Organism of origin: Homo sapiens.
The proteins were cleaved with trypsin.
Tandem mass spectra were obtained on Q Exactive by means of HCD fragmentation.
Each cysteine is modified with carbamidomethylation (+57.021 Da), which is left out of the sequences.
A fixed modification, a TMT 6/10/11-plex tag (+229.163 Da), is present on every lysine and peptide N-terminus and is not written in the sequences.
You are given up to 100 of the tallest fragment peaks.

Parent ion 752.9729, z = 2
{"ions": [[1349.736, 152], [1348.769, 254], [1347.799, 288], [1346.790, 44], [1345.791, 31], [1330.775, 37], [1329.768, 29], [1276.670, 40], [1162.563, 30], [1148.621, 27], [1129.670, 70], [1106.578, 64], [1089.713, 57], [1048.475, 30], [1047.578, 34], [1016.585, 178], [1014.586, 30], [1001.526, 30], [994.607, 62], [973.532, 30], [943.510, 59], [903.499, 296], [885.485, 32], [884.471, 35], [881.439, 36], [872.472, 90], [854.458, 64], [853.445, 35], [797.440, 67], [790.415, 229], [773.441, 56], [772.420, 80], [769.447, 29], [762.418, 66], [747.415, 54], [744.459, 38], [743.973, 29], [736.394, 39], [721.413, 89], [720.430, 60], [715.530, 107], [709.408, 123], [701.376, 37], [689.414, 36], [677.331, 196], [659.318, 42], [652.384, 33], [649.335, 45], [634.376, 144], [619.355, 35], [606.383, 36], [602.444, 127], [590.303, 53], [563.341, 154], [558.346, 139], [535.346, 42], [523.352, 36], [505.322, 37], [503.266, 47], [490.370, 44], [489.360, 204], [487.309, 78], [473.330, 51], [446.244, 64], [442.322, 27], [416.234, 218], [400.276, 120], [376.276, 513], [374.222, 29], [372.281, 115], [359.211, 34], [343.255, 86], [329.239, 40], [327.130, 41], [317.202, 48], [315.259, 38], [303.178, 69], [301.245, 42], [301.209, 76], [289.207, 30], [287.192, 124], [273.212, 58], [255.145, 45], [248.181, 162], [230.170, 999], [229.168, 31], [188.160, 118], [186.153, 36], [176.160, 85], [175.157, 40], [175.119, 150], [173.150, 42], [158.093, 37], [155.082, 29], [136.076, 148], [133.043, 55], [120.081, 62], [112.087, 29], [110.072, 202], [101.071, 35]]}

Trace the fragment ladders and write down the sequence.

The precursor ion at m/z 752.9729 carries charge 2+, so its neutral mass is 1503.931 Da.

y series from the C-terminal end, starting value H2O + H+ (19.018):
y1 376.276: +357.258 = K(+229.16)
y2 489.360: +113.084 = L/I
y3 602.444: +113.084 = L/I
y4 715.530: +113.086 = L/I
y 1089.713: +374.183 = an unassigned stretch
Mass difference, last y ion to MH+: 415.23 = a gap (could be W, or A + D, or E + G, after taking off the terminal +229.16, in either order)

b-ion series, N-terminus onward, starting at 1.007 (a proton):
b1 301.209: +300.202 = A with the terminal +229.16
b2 416.234: +115.025 = D
b3 503.266: +87.032 = S
b4 590.303: +87.037 = S
b5 677.331: +87.028 = S
b6 790.415: +113.084 = L/I
b7 903.499: +113.084 = L/I
b8 1016.585: +113.086 = L/I
b9 1129.670: +113.085 = L/I
The whole peptide (MH+ - H2O) lies 357.26 above the last b ion, matching K(+229.16)

ADSSSILIIK, calculated mass 1503.928 Da, is the peptide that was matched. Caveat: nothing in these steps tells L from I.

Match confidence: 99%
Peaks accounted for:
intact tag: 230.170
a1: 273.212
b1: 301.209
y1: 376.276
b2: 416.234
y2: 489.360
b3: 503.266
b4: 590.303
y3: 602.444
a5: 649.335
b5-H2O: 659.318
b5: 677.331
y4: 715.530
parent-H2O 2+: 743.973
parent-NH3 2+: 744.459
a6: 762.418
b6: 790.415
b7-H2O: 885.485
b7: 903.499
b8: 1016.585
y8: 1089.713
b9: 1129.670